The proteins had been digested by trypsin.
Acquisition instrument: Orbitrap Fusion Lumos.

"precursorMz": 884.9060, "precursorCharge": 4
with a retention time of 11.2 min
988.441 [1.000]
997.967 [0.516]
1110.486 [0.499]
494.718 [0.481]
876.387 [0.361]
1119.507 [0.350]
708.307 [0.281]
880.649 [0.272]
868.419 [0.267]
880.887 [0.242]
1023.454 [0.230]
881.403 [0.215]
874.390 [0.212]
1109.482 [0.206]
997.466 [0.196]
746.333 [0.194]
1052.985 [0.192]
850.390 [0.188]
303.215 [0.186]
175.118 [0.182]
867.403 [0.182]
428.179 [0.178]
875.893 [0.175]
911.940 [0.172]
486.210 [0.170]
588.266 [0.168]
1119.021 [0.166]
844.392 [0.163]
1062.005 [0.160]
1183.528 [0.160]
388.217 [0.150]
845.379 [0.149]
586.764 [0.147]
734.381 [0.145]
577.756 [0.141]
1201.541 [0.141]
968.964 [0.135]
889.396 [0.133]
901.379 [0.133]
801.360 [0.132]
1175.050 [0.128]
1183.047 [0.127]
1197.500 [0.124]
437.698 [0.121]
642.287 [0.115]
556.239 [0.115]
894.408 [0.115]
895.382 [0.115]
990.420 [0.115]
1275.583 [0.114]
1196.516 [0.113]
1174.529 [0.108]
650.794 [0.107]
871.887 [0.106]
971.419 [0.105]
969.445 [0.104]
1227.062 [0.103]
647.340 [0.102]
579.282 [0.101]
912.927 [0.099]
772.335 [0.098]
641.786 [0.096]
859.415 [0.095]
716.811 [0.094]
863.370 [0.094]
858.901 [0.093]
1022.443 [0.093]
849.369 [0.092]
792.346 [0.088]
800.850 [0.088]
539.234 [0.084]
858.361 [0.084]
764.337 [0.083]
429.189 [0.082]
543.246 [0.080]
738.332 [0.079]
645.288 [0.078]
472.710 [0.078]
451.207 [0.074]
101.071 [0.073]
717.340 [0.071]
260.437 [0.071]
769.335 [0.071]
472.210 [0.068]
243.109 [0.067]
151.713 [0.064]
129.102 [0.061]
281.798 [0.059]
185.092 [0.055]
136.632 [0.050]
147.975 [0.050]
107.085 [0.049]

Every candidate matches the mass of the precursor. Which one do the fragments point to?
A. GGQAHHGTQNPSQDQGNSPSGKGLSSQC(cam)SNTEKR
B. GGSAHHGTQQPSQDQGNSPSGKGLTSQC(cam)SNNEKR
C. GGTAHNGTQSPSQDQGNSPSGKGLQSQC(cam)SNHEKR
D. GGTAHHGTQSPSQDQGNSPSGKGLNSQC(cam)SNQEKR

A, namely GGQAHHGTQNPSQDQGNSPSGKGLSSQC(cam)SNTEKR.

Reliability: very strong
What each peak is:
- 988.441: b10
- 1110.486: y21-NH3++
- 494.718: b10++
- 876.387: y7-H2O
- 708.307: b14++
- 880.649: precursor-NH3++++
- 868.419: y16++
- 874.390: b9
- 1109.482: y9
- 997.466: y19++
- 746.333: b8
- 1052.985: y20-NH3++
- 850.390: y24+++
- 303.215: y2
- 175.118: y1
- 428.179: internal-PSQD
- 911.940: y17++
- 486.210: b10-NH3++
- 588.266: b6
- 1119.021: y21++
- 586.764: b12++
- 734.381: y6
- 577.756: b12-H2O++
- 968.964: y18++
- 901.379: b18++
- 1183.047: y22++
- 437.698: b9++
- 642.287: b13-NH3++
- 556.239: internal-PSQDQ
- 894.408: y7
- 1196.516: y10
- 1174.529: y22-NH3++
- 650.794: b13++
- 971.419: b10-NH3
- 647.340: y5
- 579.282: y16+++
- 772.335: b15++
- 641.786: b13-H2O++
- 859.415: y16-H2O++
- 849.369: b17-NH3++
- 792.346: b16-NH3++
- 800.850: b16++
- 429.189: b9-NH3++
- 543.246: b11++
- 645.288: b7
- 451.207: b5
- 101.071: imm(Q)
- 717.340: y6-NH3
- 243.109: b3
- 185.092: internal-PS